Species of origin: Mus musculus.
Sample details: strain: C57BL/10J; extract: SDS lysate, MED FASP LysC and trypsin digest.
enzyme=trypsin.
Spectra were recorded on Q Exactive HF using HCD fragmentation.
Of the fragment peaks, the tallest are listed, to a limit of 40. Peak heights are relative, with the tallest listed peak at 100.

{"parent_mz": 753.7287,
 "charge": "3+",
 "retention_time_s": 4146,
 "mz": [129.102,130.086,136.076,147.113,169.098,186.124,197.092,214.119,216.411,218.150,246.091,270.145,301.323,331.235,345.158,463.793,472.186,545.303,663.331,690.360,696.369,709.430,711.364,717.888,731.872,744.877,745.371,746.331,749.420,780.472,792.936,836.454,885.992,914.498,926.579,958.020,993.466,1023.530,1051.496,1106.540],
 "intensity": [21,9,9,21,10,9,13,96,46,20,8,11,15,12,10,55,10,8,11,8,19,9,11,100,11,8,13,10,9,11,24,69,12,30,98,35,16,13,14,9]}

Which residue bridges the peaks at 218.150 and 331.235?
The gap comes to 113.085. The residue that fits is leucine or isoleucine (L/I), residue mass 113.084.

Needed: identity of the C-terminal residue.
Lysine (K)

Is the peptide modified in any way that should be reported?
No modification to report.

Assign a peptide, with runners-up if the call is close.
VNMSGVSSSNGVVDPRATAVLAK, probability 0.99

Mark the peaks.
ion	m/z
y1-H2O	129.102
y1-NH3	130.086
y1	147.113
a2	186.124
b2-NH3	197.092
b2	214.119
y2	218.150
internal NM	246.091
y3	331.235
b3	345.158
y9^2	463.793
b5-NH3	472.186
y15^2	749.420
y16^2	792.936
y17^2	836.454
y18^2	885.992
y19^2	914.498
y9	926.579
y20^2	958.020
y21^2	1023.530

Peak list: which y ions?
y1, y2, y3, y9, y15, y16, y17, y18, y19, y20 and y21.

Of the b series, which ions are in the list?
b2 and b3.